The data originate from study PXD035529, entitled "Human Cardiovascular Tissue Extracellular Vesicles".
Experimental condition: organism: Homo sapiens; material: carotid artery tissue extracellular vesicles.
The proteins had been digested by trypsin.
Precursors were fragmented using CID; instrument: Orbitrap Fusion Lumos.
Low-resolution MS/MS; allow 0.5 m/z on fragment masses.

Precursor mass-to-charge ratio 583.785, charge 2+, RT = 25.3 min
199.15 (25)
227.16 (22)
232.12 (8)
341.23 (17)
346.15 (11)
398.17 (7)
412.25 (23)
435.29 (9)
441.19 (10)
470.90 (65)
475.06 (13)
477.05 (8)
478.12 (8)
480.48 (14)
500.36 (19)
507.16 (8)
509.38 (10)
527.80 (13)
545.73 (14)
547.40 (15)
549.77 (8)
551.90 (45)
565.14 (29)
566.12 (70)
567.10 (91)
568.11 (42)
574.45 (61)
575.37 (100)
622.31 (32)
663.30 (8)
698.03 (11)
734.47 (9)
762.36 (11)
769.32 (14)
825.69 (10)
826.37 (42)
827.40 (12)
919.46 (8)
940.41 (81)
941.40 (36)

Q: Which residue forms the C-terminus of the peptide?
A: That is arginine (R).

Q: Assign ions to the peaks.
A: {"y(2)": 232.12, "y(3)": 346.15, "y(5)": 622.31, "y(6)": 769.32, "y(7)": 826.37, "y(8)": 940.41, "y(8)++": 470.90, "b(2)": 227.16, "b(3)": 341.23, "b(4)": 398.17, "a(2)": 199.15, "precursor-H2O++": 574.45, "y(7) 13C": 827.40, "y(8) 13C": 941.40}

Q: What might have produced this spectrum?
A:
* ILNGM[Oxidation]FENGR (very strong, 99%)

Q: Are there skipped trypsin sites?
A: No site was missed.

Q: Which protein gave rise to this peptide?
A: Neutral metalloproteinase (nprA, A0A0S3Q276, Hathewaya histolytica), residues 237 to 246.